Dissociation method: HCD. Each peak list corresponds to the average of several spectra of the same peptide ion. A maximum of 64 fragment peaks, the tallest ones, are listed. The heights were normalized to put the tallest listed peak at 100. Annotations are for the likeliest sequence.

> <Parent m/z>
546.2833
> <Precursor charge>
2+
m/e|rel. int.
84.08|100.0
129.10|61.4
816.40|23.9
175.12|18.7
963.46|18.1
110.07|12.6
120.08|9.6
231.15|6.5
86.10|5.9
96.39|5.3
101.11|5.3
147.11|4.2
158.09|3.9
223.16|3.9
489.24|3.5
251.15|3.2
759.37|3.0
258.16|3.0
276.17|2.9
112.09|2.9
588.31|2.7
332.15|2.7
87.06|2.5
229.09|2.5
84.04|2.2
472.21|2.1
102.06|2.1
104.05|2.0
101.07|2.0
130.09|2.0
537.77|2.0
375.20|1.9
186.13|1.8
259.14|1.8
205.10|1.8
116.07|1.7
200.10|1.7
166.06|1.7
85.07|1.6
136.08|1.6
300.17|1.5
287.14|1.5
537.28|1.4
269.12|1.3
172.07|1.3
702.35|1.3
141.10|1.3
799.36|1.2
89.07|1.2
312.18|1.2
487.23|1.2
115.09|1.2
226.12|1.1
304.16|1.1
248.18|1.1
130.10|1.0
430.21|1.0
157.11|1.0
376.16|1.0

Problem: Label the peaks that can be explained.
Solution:
mz,ion
175.12,y1
304.16,y2
375.20,y3
489.24,y4
588.31,y5
702.35,y6
759.37,y7
816.40,y8
963.46,y9
276.17,b2
157.11,y1-H2O
158.09,y1-NH3
287.14,y2-NH3
472.21,y4-NH3
799.36,y8-NH3
258.16,b2-H2O
259.14,b2-NH3
487.23,b5-NH3
101.11,a1
248.18,a2
537.28,p-H2O 2+
537.77,p-NH3 2+
229.09,internal GGN
376.16,internal FGGN
84.04,E-H2O immonium
84.08,K-NH3 immonium
87.06,N immonium
102.06,E immonium
112.09,R-NH3 immonium
120.08,F immonium

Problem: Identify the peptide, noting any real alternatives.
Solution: KFGGNVNAER, confident